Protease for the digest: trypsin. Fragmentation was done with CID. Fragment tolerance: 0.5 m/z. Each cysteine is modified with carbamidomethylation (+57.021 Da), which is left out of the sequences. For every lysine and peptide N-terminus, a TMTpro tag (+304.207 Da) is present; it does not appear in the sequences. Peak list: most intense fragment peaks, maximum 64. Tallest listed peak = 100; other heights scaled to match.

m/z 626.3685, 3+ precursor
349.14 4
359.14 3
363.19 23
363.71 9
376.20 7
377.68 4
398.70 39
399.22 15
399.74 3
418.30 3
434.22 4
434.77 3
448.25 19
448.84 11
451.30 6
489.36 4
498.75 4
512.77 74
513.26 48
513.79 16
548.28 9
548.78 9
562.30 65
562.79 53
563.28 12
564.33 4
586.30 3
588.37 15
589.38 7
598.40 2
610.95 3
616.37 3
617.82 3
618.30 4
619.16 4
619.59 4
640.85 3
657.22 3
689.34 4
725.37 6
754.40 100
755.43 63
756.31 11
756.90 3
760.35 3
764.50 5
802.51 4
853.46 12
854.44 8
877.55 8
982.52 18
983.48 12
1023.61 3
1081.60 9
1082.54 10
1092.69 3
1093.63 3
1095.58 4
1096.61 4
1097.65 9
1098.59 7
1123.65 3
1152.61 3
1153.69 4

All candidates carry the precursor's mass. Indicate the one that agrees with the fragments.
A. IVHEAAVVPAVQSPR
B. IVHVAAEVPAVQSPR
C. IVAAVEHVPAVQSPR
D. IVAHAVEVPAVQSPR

IVAHAVEVPAVQSPR, choice D. b and y ions matched in the spectrum: 15 for A, 15 for B, 13 for C and 20 for D.

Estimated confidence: near certain, 99%
Annotation:
359.14 y3
363.19 b4^2+
377.68 y7^2+
398.70 b5^2+
418.30 b1
448.25 b6^2+
489.36 a2
512.77 b7^2+
562.30 b8^2+
586.30 y5
588.37 b3
589.38 b3 M+1
610.95 b9^2+
725.37 b4
754.40 y7
755.43 y7 M+1
853.46 y8
854.44 y8 M+1
877.55 b6-H2O
982.52 y9
983.48 y9 M+1
1081.60 y10
1123.65 b8
1152.61 y11